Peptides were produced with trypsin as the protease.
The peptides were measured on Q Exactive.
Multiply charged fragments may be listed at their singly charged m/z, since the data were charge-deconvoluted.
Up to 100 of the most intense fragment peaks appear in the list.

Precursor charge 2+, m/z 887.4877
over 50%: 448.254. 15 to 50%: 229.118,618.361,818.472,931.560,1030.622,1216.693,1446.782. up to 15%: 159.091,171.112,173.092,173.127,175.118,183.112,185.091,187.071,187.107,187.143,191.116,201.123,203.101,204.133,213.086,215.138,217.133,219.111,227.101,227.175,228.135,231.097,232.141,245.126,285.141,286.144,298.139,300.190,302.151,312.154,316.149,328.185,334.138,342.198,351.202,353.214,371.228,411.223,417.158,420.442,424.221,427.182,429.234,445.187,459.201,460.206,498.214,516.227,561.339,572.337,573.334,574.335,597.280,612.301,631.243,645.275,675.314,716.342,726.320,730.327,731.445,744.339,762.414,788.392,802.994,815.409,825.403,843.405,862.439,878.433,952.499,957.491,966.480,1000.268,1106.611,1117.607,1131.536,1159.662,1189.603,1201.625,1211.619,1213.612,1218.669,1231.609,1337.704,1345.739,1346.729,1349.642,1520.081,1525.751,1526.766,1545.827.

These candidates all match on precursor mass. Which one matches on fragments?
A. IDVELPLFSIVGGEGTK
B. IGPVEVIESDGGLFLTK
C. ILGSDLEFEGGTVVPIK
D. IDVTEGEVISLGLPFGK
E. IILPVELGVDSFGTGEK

IDVTEGEVISLGLPFGK, option D.

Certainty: secure
Assigned peaks:
171.112  LG internal
187.071  EG internal
187.107  y2-NH3
201.123  a2
203.101  TE-CO internal
204.133  y2
213.086  TE-H2O internal
217.133  PF-CO internal
229.118  b2
231.097  TE internal
245.126  PF internal
298.139  DVT-H2O internal
300.190  a3
302.151  PFG internal
316.149  DVT internal
328.185  b3
351.202  y3
371.228  ISLG internal
411.223  b4-H2O
417.158  TEGE internal
429.234  b4
448.254  y4
561.339  y5
597.280  b6-H2O
618.361  y6
716.342  a7
726.320  b7-H2O
731.445  y7
744.339  b7
815.409  a8
818.472  y8
825.403  b8-H2O
843.405  b8
931.560  y9
1030.622  y10
1159.662  y11
1213.612  b12
1216.693  y12
1345.739  y13
1446.782  y14
1545.827  y15